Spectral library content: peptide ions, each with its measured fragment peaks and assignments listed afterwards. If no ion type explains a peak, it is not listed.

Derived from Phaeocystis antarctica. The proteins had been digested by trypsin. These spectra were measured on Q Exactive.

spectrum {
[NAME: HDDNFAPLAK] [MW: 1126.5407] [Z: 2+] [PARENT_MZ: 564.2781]
84.081/303 [imm. K-NH3] 86.097/841 [imm. L/I] 110.071/999 [imm. H] 120.081/319 [imm. F] 129.102/407 [y1-H2O] 130.086/179 [y1-NH3]
147.112/328 [y1] 218.150/286 [y2] 253.093/148 [b2] 282.180/36 [internal APL] 331.234/35 [y3] 350.639/34 [b6²⁺]
428.286/214 [y4] 482.161/54 [b4] 629.229/151 [b5] 683.242/41 [b6-NH3] 700.266/271 [b6]
}
Confidence in the match: almost certain

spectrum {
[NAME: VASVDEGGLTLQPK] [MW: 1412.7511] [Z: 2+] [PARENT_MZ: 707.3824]
101.071/373 [imm. Q] 101.107/121 [imm. K] 102.055/167 [imm. E] 129.102/740 [y1-H2O] 130.086/155 [y1-NH3] 143.117/973 [a2]
147.112/532 [y1] 159.076/115 [internal AS] 159.112/539 [internal SV-CO] 171.112/999 [b2] 187.107/162 [internal SV] 197.127/123 [internal LT-H2O]
215.139/143 [internal LT] 240.133/483 [b3-H2O] 244.165/541 [y2] 258.144/438 [b3] 485.309/127 [y4] 813.478/138 [y8]
1040.519/134 [y10-NH3] 1057.537/180 [y10]
}
Confidence in the match: almost certain

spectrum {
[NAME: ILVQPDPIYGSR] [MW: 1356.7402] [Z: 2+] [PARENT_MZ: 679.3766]
101.071/77 [imm. Q] 136.076/38 [imm. Y] 175.119/65 [y1] 183.149/45 [internal PI-CO] 185.091/39 [internal PD-CO] 185.165/65 [internal LV-CO]
199.180/512 [a2] 200.140/17 [internal VQ-CO] 211.144/22 [internal PI] 213.086/47 [internal PD] 213.159/64 [internal LV] 227.175/757 [b2]
228.134/209 [internal VQ] 319.171/71 [y3] 326.243/110 [b3] 341.217/52 [internal LVQ] 346.689/38 [y6²⁺] 452.729/16 [y8²⁺]
454.303/14 [b4] 465.211/12 [y4-NH3] 482.234/111 [y4] 507.754/122 [y9-H2O²⁺] 595.317/16 [y5] 675.345/18 [y6-NH3]
692.371/999 [y6] 807.397/36 [y7] 904.450/618 [y8] 1015.481/102 [y9-NH3] 1032.506/97 [y9] 1131.567/75 [y10]
}
Confidence in the match: almost certain